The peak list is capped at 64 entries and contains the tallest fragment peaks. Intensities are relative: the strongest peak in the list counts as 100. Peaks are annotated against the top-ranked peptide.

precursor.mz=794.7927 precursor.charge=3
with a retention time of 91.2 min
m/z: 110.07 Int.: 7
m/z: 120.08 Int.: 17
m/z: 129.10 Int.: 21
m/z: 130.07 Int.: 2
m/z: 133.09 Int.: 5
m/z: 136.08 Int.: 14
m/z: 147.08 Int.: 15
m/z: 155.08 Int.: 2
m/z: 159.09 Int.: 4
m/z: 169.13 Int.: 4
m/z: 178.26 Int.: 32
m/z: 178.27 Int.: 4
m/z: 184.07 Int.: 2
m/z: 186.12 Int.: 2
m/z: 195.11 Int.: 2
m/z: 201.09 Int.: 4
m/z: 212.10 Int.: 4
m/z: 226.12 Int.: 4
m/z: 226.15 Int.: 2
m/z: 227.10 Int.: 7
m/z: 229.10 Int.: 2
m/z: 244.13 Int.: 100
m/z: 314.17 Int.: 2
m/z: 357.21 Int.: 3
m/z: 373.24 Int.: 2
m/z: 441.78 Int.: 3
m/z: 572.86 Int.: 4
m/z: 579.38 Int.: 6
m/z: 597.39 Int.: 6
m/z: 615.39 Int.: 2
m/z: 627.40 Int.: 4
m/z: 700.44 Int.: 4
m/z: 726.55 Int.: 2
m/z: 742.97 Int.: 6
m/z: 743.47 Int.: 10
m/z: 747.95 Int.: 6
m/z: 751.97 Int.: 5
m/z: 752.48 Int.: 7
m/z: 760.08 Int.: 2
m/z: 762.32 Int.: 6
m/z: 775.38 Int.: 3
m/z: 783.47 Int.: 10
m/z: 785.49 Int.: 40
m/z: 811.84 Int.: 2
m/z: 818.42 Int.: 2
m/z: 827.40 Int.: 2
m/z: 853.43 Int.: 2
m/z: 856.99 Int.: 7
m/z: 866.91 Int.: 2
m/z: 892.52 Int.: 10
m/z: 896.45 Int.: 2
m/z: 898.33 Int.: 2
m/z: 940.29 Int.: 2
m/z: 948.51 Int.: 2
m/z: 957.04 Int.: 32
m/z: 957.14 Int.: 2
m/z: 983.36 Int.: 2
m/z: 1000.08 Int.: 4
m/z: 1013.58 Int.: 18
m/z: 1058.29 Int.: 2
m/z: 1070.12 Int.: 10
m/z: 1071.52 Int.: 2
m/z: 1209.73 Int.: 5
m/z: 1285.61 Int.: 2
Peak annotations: y1 = 147.08 | y2 = 244.13 | y3 = 357.21 | b7 = 752.48 | b11 = 1209.73 | b13++ = 747.95 | b14++ = 783.47 | b15++ = 856.99 | b16++ = 892.52 | b17++ = 957.04 | b18++ = 1013.58 | b19++ = 1070.12 | y2-H2O = 226.12 | y2-NH3 = 227.10 | int(AE) = 201.09 | int(AEI) = 314.17 | imm F = 120.08 | imm W = 159.09
Possible identities:
* (+42.01)-AGRKLALKTIDWVAFAEIIPQ - fairly confident, 95%
Modifications: acetylation on the N-terminus | Elemental formula: C112H180N28O29 | Calculated monoisotopic mass: 2381.3471 Da | Precursor mass error: +3.8 ppm | Explained intensity: 52% | Bonds covered: 10 of 20 | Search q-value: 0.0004 | Protein: ATP synthase peripheral stalk subunit d, mitochondrial (ATP5PD, O75947) | Residues: 2-22 | Organism: Homo sapiens

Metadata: Origin (species): Homo sapiens. Sample conditions: material: brain tumor tissue; clinical group: medulloblastoma; extract: HLA class II immunoprecipitation (Tü39 and L243). These are peptides measured without any protease digest. Setup: Orbitrap Fusion Lumos, HCD.